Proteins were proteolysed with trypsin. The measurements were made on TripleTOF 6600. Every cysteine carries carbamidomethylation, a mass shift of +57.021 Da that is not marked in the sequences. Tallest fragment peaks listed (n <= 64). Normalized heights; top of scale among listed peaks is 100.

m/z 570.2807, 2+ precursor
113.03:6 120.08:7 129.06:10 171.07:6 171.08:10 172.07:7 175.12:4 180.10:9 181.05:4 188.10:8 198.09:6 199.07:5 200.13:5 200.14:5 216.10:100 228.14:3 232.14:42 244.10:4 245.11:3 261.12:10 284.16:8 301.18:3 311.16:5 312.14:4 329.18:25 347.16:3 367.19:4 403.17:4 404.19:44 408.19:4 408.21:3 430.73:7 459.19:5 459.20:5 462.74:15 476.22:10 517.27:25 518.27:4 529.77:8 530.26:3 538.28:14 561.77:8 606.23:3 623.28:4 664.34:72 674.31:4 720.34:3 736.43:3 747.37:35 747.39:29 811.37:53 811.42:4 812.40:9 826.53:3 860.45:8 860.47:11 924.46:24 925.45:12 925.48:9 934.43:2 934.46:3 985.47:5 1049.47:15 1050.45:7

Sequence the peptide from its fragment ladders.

The neutral mass of the precursor (m/z 570.2807, 2+) is 1138.547 Da.

We read the y series from the C-terminus, starting from water plus a proton (19.018):
y1 175.12: +156.10 = R
y2 232.14: +57.02 = G
y3 347.16: +115.02 = D
y4 404.19: +57.03 = G
y5 517.27: +113.08 = L/I
y6 664.34: +147.07 = F
y7 811.37: +147.03 = M(+15.99)
y8 924.46: +113.09 = L/I
From the final y ion to the full peptide (MH+): 215.09 = possibly N + T, or Q + S (order not shown)

Reading the b ions from the N-terminus, with a proton (1.007) as the start:
b2 216.10: +215.09 = possibly N + T, or Q + S (order not shown)
b3 329.18: +113.08 = L/I
b4 476.22: +147.04 = M(+15.99)
b5 623.28: +147.06 = F

So far the sequence reads (215.09 Da)LM[+15.9949]FLGDGR, with masses in place of the unread parts. L is written for L/I.

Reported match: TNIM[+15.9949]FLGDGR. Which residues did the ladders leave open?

215.09 Da is TN, whose residues add up to 215.091.
The peptide's calculated mass is 1138.544 Da.

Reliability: 99%
What each peak is: 120.08 imm F, 175.12 y1, 188.10 a2, 198.09 b2-H2O, 199.07 b2-NH3, 200.14 internal NI-CO, 216.10 b2, 228.14 internal NI, 232.14 y2, 261.12 internal IM[+15.9949], 301.18 a3, 329.18 b3, 347.16 y3, 404.19 y4, 408.19 internal IM[+15.9949]F, 430.73 y8-CH4SO++, 459.19 b4-NH3, 462.74 y8++, 476.22 b4, 517.27 y5, 518.27 y5 13C, 538.28 precursor-CH4SO++, 561.77 precursor-NH3++, 623.28 b5, 664.34 y6, 747.37 y7-CH4SO, 811.37 y7, 860.47 y8-CH4SO, 924.46 y8, 925.45 y8 13C